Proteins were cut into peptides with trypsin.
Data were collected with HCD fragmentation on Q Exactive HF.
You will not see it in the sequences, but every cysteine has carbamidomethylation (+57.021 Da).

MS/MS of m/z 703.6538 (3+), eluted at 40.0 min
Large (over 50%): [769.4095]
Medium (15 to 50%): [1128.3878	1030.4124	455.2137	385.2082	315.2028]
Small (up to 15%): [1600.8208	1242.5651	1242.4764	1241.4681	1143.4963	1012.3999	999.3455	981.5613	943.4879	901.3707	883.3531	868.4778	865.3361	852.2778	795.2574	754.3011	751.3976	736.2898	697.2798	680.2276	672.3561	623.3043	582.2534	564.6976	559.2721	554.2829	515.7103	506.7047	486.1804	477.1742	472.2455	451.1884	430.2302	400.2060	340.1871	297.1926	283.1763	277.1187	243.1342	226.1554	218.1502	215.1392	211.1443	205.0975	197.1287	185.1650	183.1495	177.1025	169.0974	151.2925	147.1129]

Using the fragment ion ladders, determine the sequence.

Precursor m/z = 703.6538, charge = 3+, neutral mass = 2107.940 Da.

Reading the y ions from the C-terminus, with water plus a proton (19.018) as the start:
y1 147.1129: +128.0951 = K
y2 218.1502: +71.0373 = A
y3 315.2028: +97.0526 = P
y4 430.2302: +115.0274 = D
y5 559.2721: +129.0419 = E
y6 672.3561: +113.0840 = L/I
y7 769.4095: +97.0534 = P
y8 868.4778: +99.0683 = V
y9 981.5613: +113.0835 = L/I
Beyond the last y ion, up to the whole peptide (MH+): 1127.39 = a gap, left open

b ladder from the N-terminus, baseline proton = 1.007:
b 283.1763: +282.1690 = a gap, left open
b 680.2276: +397.0513 = a gap, left open
b 795.2574: +115.0298 = D
b 852.2778: +57.0204 = G
b 999.3455: +147.0677 = F
b 1128.3878: +129.0423 = E
b 1241.4681: +113.0803 = L/I

So far the sequence reads <282.1690><397.0513>DGFELVPLEDPAK, with masses in place of the unread parts. Read L as L or I.

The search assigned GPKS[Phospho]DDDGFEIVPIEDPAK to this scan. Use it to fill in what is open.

GPK accounts for the 282.1690 gap (calc. 282.169).
S[Phospho]DD accounts for the 397.0513 gap (calc. 397.052).
Whole peptide: calculated 2107.935 Da, measured 2107.940.

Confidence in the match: near certain
Fragment assignments: 147.1129: y1; 169.0974: internal-PA; 177.1025: internal-GF-CO; 183.1495: internal-PI-CO; 197.1287: internal-VP; 205.0975: internal-GF; 211.1443: internal-PI; 215.1392: internal-EI-CO; 218.1502: y2; 226.1554: internal-PK; 243.1342: internal-EI; 277.1187: internal-FE; 283.1763: b3; 297.1926: y3-H2O; 315.2028: y3; 340.1871: internal-PIE; 385.2082: y7^2+; 430.2302: y4; 451.1884: b9-H3PO4^2+; 455.2137: internal-PIED; 515.7103: b10-H3PO4^2+; 559.2721: y5; 564.6976: b10^2+; 582.2534: b6-H3PO4; 623.3043: internal-PIEDPA; 672.3561: y6; 680.2276: b6; 697.2798: b7-H3PO4; 751.3976: y7-H2O; 754.3011: b8-H3PO4; 769.4095: y7; 795.2574: b7; 852.2778: b8; 868.4778: y8; 901.3707: b9-H3PO4; 981.5613: y9; 999.3455: b9; 1030.4124: b10-H3PO4; 1128.3878: b10; 1143.4963: b11-H3PO4; 1241.4681: b11; 1242.4764: b11 isotope; 1242.5651: b12-H3PO4